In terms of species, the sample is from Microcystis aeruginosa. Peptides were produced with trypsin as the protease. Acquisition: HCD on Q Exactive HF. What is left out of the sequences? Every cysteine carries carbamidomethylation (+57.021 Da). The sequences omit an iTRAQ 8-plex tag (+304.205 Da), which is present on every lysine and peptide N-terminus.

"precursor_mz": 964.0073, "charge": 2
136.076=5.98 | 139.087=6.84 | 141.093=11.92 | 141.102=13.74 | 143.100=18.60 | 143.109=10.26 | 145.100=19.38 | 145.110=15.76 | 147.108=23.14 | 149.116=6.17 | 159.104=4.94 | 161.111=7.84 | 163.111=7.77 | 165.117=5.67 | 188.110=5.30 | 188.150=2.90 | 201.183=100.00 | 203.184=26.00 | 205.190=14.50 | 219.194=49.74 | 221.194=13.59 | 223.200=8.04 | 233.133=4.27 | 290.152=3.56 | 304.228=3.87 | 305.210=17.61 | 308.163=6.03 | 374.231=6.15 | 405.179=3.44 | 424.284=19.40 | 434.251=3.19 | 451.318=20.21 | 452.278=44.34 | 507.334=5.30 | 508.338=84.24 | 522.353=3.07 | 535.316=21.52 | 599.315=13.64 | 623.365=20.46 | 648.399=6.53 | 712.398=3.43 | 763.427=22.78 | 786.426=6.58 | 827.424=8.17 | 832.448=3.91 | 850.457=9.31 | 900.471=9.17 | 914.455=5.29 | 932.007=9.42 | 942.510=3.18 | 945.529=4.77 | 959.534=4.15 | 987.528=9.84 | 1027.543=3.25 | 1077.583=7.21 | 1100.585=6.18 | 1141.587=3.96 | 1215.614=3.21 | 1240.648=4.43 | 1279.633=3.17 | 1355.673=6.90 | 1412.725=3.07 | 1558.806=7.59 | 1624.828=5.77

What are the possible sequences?
FM(+15.99)IDSINYN(+0.98)GK
Assignment confidence: almost certain, 99%

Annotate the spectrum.
y1: 451.318
y2: 508.338
y3: 623.365
y4: 786.426
y5: 900.471
y7: 1100.585
y8: 1215.614
b1: 452.278
b2: 599.315
b3: 712.398
b4: 827.424
b5: 914.455
b6: 1027.543
b7: 1141.587
b2-CH4SO: 535.316
b3-CH4SO: 648.399
b4-CH4SO: 763.427
b5-CH4SO: 850.457
b7-CH4SO: 1077.583
b8-CH4SO: 1240.648
b9-CH4SO: 1355.673
a1: 424.284
precursor-CH4SO++: 932.007
imm Y: 136.076
intact tag: 305.210

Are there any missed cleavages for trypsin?
It has none.